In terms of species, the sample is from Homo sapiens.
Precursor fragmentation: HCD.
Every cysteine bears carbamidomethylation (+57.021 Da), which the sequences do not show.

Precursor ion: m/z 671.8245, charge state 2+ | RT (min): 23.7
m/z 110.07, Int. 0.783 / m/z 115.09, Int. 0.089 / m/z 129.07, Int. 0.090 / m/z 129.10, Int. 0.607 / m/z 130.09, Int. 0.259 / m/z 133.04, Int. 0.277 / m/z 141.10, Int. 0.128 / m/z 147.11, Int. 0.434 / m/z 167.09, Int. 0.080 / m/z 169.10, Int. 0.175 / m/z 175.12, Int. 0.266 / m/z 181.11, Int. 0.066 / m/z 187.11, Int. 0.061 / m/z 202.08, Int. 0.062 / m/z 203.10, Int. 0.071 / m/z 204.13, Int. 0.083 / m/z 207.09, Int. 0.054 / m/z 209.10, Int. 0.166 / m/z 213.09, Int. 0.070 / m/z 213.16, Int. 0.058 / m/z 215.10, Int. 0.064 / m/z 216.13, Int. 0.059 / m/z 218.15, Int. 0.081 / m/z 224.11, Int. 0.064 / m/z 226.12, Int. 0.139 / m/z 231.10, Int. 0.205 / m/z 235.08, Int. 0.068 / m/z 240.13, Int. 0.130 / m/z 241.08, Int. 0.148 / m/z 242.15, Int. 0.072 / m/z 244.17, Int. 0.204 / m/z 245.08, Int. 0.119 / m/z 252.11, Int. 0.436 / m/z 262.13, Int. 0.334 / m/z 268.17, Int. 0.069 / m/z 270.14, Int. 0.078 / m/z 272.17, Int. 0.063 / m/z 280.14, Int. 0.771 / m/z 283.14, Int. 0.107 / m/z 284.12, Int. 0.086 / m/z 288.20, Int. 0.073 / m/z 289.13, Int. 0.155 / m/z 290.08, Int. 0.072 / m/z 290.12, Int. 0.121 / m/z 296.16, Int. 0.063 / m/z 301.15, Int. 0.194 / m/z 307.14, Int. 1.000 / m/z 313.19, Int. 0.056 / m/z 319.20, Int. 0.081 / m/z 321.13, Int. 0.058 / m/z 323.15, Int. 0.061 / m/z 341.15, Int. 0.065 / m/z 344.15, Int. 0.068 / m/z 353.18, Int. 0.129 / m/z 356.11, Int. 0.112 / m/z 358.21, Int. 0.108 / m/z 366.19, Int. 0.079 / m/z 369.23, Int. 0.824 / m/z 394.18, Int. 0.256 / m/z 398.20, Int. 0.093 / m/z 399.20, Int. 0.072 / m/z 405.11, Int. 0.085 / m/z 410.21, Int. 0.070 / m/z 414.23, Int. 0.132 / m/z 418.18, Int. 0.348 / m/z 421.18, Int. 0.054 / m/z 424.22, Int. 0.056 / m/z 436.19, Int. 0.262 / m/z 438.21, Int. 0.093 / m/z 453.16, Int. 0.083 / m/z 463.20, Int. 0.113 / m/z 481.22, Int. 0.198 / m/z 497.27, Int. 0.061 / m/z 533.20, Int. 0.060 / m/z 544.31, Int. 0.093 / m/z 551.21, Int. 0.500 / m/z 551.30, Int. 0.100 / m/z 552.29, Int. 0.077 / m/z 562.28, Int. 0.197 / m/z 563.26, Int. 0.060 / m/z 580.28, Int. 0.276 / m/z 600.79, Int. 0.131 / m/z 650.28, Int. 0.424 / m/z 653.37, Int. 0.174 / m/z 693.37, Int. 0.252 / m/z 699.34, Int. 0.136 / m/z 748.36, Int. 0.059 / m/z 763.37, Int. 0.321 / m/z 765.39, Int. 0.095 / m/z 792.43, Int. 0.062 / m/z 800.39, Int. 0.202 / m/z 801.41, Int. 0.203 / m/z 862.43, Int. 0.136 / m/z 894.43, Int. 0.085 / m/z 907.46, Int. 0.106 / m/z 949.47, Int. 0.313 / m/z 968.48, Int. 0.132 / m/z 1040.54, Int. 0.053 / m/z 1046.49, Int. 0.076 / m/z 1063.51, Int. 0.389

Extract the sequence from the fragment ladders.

Precursor m/z 671.8245, charge 2+, neutral mass 1341.634 Da.

The y ladder begins at 19.018 (water plus a proton) and is read from the C-terminus:
y1 147.11: +128.09 = K
y2 307.14: +160.03 = C(+57.02)
y3 436.19: +129.05 = E
y4 551.21: +115.02 = D
y5 650.28: +99.07 = V
y6 763.37: +113.09 = L/I
y7 862.43: +99.06 = V
y8 949.47: +87.04 = S
y9 1063.51: +114.04 = N
Going from the last y ion to the whole peptide (MH+): 279.13 = a gap of unknown composition

The b series is read from the N-terminus and starts from a proton (1.007):
b ion 280.14: +279.13 = a gap of unknown composition
b ion 394.18: +114.04 = N
b ion 481.22: +87.04 = S
b ion 580.28: +99.06 = V
b ion 693.37: +113.09 = L/I
b ion 792.43: +99.06 = V
b ion 907.46: +115.03 = D
What is left from the last b ion to MH+ less water: 417.17 = a gap of unknown composition

These steps get as far as [279.13]NSVLVDECK, leaving the gaps open. Each L may be isoleucine.

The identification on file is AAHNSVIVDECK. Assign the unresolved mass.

279.13: AAH, 279.133 by calculation
Peptide mass: 1341.635 Da (calculated).

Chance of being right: 99%
Interpreted peaks: 110.07 (immonium H) | 115.09 (a2) | 129.10 (y1-H2O) | 130.09 (y1-NH3) | 133.04 (immonium C(cam)) | 147.11 (y1) | 169.10 (SV-H2O internal) | 181.11 (AH-CO internal) | 187.11 (SV internal) | 202.08 (NS internal) | 209.10 (AH internal) | 213.16 (VI internal) | 215.10 (VD internal) | 224.11 (HN-CO internal) | 245.08 (DE internal) | 252.11 (HN internal) | 262.13 (b3-H2O) | 280.14 (b3) | 283.14 (NSV-H2O internal) | 289.13 (y2-H2O) | 290.08 (EC internal) | 290.12 (y2-NH3) | 301.15 (NSV internal) | 307.14 (y2) | 323.15 (AHN internal) | 344.15 (VDE internal) | 366.19 (a4) | 394.18 (b4) | 405.11 (DEC internal) | 414.23 (NSVI internal) | 418.18 (y3-H2O) | 436.19 (y3) | 438.21 (HNSV internal) | 463.20 (b5-H2O) | 481.22 (b5) | 533.20 (y4-H2O) | 551.21 (y4) | 552.29 (a6) | 562.28 (b6-H2O) | 563.26 (b6-NH3) | 580.28 (b6) | 600.79 (y10²⁺) | 650.28 (y5) | 693.37 (b7) | 763.37 (y6) | 792.43 (b8) | 862.43 (y7) | 907.46 (b9) | 949.47 (y8) | 1046.49 (y9-NH3) | 1063.51 (y9)